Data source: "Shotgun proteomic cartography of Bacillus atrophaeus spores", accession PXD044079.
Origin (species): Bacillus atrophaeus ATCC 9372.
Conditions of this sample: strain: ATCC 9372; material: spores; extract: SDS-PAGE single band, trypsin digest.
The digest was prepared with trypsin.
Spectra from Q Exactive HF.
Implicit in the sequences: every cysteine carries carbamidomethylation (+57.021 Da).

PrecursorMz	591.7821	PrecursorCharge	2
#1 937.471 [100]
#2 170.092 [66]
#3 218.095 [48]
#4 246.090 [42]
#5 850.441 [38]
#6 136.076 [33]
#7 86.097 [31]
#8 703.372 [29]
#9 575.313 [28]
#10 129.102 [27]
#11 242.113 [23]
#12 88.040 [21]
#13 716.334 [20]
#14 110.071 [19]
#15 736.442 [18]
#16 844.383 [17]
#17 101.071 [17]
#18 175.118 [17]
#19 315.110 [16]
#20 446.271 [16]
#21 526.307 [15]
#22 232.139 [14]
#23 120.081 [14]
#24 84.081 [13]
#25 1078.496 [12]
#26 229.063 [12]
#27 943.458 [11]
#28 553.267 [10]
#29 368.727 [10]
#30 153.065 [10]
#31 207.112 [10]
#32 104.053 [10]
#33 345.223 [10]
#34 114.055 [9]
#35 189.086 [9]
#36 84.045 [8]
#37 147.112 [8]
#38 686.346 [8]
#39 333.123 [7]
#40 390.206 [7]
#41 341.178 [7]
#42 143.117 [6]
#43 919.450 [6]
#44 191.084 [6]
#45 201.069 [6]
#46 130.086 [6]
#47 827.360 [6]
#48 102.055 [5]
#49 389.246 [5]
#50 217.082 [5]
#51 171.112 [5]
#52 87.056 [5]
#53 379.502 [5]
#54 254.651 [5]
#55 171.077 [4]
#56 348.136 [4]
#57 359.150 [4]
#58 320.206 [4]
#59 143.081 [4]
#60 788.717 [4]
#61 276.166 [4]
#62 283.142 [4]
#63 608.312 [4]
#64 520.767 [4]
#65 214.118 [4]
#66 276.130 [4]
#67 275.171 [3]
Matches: {"NMSFQETLGR": 0.99}
Intensity explained: 51%
Bond coverage: 8 of 9
Protein match: Pyrroline-5-carboxylate reductase (BATR1942_04140, A0ABN3ZAI9)
Organism: Bacillus atrophaeus
Precursor neutral mass: 1181.550 Da
Residues the ladder does not order: N1-M2
Marked peaks:
m/z 175.118: y1
m/z 232.139: y2
m/z 345.223: y3
m/z 446.271: y4
m/z 575.313: y5
m/z 703.372: y6
m/z 850.441: y7
m/z 937.471: y8
m/z 246.090: b2
m/z 333.123: b3
m/z 686.346: y6-NH3
m/z 229.063: b2-NH3
m/z 315.110: b3-H2O
m/z 87.056: a1
m/z 218.095: a2
m/z 143.117: int LG-CO
m/z 171.112: int LG
m/z 84.045: E-H2O immonium
m/z 86.097: L/I immonium
m/z 101.071: Q immonium
m/z 102.055: E immonium
m/z 104.053: M immonium
m/z 120.081: F immonium